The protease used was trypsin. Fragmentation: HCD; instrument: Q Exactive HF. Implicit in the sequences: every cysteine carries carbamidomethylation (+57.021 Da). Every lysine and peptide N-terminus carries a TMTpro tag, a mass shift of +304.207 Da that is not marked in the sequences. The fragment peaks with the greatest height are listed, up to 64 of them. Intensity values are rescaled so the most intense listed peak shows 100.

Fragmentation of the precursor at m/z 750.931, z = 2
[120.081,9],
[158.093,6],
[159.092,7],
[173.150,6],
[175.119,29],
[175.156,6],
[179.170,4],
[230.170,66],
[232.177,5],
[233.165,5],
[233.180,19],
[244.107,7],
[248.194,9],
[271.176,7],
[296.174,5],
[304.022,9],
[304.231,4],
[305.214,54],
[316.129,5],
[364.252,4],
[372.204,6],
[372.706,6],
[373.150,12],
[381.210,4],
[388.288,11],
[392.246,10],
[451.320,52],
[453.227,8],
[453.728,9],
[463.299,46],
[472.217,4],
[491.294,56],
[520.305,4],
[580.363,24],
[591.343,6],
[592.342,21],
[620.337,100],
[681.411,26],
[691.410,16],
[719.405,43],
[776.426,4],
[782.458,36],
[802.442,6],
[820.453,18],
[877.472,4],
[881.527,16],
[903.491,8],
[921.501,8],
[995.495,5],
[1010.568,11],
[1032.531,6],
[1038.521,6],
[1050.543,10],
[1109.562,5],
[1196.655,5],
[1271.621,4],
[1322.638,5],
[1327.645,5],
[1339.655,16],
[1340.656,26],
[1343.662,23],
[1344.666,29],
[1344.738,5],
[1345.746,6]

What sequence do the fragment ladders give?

The precursor sits at m/z 750.931 with charge 2+, so the neutral mass is 1499.847 Da.

Series: y; read from: C-terminus; start: water plus a proton (19.018):
y1 451.320: +432.302 = K(+304.21)
y2 580.363: +129.043 = E
y3 681.411: +101.048 = T
y4 782.458: +101.047 = T
y5 881.527: +99.069 = V
y6 1010.568: +129.041 = E
What is left from the last y ion to MH+: 490.29 = W with the terminal +304.21

b ladder (N-terminus first), start = proton (1.007):
b1 491.294: +490.287 = W with the terminal +304.21
b2 620.337: +129.043 = E
b3 719.405: +99.068 = V
b4 820.453: +101.048 = T
b5 921.501: +101.048 = T
b6 1050.543: +129.042 = E
What remains between the final b ion and the whole peptide (MH+, less water)? 432.30 = K(+304.21)

The sequence assigned to this spectrum is WEVTTEK, and its computed mass is 1499.848 Da.

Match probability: 0.99
Explained peaks:
| m/z | ion |
|---|---|
| 159.092 | imm(W) |
| 305.214 | cleaved tag |
| 451.320 | y1 |
| 463.299 | a1 |
| 491.294 | b1 |
| 580.363 | y2 |
| 592.342 | a2 |
| 620.337 | b2 |
| 681.411 | y3 |
| 691.410 | a3 |
| 719.405 | b3 |
| 782.458 | y4 |
| 802.442 | b4-H2O |
| 820.453 | b4 |
| 881.527 | y5 |
| 903.491 | b5-H2O |
| 921.501 | b5 |
| 1010.568 | y6 |
| 1032.531 | b6-H2O |
| 1050.543 | b6 |